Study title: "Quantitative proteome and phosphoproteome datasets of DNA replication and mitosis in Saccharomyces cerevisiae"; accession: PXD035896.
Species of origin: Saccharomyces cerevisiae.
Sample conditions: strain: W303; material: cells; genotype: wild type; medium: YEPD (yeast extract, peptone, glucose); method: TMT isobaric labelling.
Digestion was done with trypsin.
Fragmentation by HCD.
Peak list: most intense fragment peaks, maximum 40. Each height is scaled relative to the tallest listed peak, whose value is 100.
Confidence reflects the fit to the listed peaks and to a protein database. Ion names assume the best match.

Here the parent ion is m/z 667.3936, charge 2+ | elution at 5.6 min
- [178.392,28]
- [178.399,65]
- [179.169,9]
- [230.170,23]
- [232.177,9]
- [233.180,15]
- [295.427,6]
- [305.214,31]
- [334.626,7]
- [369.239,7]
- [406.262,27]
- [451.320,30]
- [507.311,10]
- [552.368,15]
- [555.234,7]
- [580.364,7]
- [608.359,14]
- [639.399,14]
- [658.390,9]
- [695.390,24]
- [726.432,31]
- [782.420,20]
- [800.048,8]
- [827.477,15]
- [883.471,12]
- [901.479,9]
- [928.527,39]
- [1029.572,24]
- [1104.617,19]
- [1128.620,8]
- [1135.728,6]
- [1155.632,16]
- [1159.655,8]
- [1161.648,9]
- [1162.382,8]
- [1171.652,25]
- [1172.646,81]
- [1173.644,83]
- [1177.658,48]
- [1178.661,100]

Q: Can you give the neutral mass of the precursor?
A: 1332.773 Da; that is (m/z − 1.00728) times 2.

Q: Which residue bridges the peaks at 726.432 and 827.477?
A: Delta = 101.045; match: threonine (T) (residue mass 101.048).

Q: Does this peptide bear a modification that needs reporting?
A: Yes, it has a TMTpro tag on the N-terminus and a TMTpro tag on K7.

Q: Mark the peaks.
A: y(1) = 451.32, y(2) = 552.37, y(3) = 639.40, y(4) = 726.43, y(5) = 827.48, y(6) = 928.53, b(1) = 406.26, b(2) = 507.31, b(3) = 608.36, b(4) = 695.39, b(5) = 782.42, b(6) = 883.47, a(3) = 580.36, precursor-H2O++ = 658.39, whole tag = 305.21

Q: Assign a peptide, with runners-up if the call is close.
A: [TMTpro]-TTTSSTK[TMTpro]
Reliability: secure, 99%

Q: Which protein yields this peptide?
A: Pheromone-regulated membrane protein 3 (PRM3, Q08931), residues 76 to 82.

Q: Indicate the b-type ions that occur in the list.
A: b1, b2, b3, b4, b5 and b6.